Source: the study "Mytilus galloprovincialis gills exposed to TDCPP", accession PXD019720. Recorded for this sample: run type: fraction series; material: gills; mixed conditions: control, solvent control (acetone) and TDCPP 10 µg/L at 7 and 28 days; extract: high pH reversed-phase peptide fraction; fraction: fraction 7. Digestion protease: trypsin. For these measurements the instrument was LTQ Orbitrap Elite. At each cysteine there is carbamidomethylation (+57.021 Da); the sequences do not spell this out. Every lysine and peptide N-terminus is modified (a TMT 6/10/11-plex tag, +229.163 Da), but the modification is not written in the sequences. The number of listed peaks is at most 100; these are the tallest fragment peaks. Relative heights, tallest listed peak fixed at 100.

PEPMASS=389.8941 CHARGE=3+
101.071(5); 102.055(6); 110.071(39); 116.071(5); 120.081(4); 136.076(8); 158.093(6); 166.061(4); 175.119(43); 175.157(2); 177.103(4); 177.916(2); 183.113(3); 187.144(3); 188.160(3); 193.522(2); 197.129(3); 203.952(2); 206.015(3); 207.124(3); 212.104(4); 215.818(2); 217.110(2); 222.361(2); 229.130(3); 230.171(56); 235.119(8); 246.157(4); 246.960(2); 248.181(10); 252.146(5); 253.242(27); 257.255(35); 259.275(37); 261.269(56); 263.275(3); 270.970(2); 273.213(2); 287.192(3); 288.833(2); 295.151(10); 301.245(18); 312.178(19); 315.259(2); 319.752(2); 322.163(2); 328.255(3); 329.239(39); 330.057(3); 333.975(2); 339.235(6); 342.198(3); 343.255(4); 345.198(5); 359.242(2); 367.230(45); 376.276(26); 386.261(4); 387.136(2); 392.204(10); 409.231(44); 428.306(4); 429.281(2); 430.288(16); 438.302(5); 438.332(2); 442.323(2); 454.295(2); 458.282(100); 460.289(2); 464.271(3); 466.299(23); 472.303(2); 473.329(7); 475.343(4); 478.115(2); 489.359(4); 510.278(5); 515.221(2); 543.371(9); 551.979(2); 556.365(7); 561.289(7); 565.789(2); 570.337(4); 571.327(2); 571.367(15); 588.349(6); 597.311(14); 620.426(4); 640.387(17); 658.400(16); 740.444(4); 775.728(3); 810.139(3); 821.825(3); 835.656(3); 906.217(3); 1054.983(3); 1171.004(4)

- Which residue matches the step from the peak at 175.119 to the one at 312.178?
  Peak-to-peak difference 137.059; matches histidine (H), residue mass 137.059.

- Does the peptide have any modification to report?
  Negative.

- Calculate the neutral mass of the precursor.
  (m/z − 1.00728) × 3 = 1166.660 Da.

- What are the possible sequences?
  VEISTPHR (high, 99%)

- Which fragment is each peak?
  175.119 is y1, 312.178 is y2, 409.231 is y3, 510.278 is y4, 597.311 is y5, 329.239 is b1, 458.282 is b2, 571.367 is b3, 658.400 is b4, 158.093 is y1-NH3, 295.151 is y2-NH3, 392.204 is y3-NH3, 640.387 is b4-H2O, 301.245 is a1, 430.288 is a2, 543.371 is a3, 207.124 is internal-PH-CO, 235.119 is internal-PH, 102.055 is imm. E, 110.071 is imm. H, 230.171 is cleaved tag

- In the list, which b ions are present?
  b1, b2, b3 and b4.

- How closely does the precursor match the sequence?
  Since the calculated m/z is 389.8943, the error works out to -0.5 ppm.

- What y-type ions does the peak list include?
  y1, y2, y3, y4 and y5.

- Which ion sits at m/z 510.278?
  For m/z 510.278, the assignment is y4: the last 4 residues (TPHR), charge 1+.